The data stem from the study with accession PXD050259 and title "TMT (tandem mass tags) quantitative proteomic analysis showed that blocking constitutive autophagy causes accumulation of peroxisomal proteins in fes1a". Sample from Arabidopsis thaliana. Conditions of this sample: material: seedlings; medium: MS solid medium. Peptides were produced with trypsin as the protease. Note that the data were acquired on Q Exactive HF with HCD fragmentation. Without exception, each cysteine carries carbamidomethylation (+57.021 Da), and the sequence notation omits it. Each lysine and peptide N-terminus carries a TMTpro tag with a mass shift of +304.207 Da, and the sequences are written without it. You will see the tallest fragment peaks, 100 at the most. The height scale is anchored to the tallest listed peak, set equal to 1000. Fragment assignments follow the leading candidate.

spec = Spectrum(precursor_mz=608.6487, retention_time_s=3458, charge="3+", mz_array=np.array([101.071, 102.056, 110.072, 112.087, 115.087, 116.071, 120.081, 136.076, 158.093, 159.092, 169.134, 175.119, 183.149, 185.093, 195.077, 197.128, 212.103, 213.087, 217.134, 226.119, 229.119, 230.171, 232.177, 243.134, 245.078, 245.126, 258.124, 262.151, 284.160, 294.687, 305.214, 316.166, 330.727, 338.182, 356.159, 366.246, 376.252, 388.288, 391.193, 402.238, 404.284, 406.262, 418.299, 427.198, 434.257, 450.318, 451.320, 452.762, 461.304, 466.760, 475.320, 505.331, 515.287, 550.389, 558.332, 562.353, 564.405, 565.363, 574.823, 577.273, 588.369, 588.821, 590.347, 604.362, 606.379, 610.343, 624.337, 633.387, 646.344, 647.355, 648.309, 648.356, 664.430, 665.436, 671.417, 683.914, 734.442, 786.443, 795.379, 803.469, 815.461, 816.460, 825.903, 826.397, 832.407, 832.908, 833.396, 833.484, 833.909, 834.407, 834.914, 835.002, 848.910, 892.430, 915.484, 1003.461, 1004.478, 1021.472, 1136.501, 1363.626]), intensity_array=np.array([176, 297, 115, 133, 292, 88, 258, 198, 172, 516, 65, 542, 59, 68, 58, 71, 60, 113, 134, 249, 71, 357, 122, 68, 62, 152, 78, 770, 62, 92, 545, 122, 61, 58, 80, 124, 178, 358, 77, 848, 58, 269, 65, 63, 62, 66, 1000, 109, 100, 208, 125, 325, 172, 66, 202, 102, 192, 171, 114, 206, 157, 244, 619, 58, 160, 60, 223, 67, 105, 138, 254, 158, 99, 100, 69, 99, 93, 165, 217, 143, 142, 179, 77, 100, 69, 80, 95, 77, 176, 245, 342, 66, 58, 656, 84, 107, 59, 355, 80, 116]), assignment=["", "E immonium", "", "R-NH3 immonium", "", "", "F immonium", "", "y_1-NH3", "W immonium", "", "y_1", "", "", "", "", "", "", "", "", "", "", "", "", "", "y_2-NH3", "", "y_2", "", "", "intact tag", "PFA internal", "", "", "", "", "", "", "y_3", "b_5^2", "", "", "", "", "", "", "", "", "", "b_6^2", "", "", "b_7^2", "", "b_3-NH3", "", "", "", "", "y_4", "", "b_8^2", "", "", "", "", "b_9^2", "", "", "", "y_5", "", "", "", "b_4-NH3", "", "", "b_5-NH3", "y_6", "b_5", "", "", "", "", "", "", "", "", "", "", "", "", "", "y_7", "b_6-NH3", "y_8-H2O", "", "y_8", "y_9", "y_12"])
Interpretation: RGGIDEPFAWESR
Conf.: almost certain, 99%
Elemental formula: C75[13C]7H123N21[15N]2O24
Mass error: -2.4 ppm
Precursor neutral mass: 1822.924 Da
Stretches of unproven order: G2-I4